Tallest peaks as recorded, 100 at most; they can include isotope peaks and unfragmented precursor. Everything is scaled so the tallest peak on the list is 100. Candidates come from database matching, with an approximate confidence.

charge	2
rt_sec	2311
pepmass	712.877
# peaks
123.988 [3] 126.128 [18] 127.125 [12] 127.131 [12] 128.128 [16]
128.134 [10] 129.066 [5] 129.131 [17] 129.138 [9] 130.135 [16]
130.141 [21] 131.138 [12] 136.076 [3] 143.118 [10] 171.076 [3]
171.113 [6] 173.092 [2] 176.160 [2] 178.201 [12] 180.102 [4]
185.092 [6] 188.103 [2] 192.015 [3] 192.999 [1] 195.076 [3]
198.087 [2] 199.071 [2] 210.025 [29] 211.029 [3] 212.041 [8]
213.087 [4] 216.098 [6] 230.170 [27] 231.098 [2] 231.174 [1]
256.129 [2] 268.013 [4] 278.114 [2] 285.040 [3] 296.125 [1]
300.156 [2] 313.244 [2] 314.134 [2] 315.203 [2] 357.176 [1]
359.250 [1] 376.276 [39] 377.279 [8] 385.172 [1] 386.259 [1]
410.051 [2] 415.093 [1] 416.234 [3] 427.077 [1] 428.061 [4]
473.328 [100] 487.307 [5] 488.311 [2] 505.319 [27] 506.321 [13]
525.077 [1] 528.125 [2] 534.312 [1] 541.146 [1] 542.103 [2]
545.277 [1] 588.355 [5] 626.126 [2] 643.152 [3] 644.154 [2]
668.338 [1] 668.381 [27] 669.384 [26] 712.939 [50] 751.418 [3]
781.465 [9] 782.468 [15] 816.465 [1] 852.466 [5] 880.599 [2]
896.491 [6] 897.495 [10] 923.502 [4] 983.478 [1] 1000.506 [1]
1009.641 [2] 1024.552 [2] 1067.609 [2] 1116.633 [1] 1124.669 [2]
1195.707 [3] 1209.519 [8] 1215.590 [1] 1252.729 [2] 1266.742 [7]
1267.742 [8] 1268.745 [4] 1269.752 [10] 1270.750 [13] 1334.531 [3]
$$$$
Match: GLETTATYDPK[+229.1629] - 99%
Chemical formula: C60[13C]4H102N13[15N]O22
Monoisotopic mass: 1423.7398 Da
Explained intensity: 47%
Bond coverage: 9 of 10
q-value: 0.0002
Order taken from the database: G1-L2
Marked peaks: y2 473.328; y1 376.276; intact tag 230.170; tag reporter 130.141; tag reporter 126.128; tag reporter 129.131; tag reporter 128.128; tag reporter 130.135; tag reporter 127.125; tag reporter 131.138; tag reporter 127.131; a2 143.118; tag reporter 128.134; tag reporter 129.138; y1 13C 377.279; b2 171.113; y3 588.355; y5 852.466; y6 923.502; imm Y 136.076; y4 751.418; b3 300.156; y7 1024.552; y1-NH3 359.250; intact tag 13C 231.174

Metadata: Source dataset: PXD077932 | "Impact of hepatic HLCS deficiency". The specimen is from Mus musculus. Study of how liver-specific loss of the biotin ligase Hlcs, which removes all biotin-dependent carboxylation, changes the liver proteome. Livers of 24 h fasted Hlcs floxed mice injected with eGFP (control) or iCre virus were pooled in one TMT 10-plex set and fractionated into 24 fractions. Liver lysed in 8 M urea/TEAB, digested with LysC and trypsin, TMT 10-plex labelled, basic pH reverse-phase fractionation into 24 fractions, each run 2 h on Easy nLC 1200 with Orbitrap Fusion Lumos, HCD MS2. Experimental condition: run type: fraction series; material: liver; genotype: Hlcs floxed; time: 24 h fasted; tmt mix: eGFP-injected control and iCre-injected Hlcs liver knockout; fraction: 6. The enzyme used for digestion was trypsin. Acquisition: HCD on Orbitrap Fusion Lumos.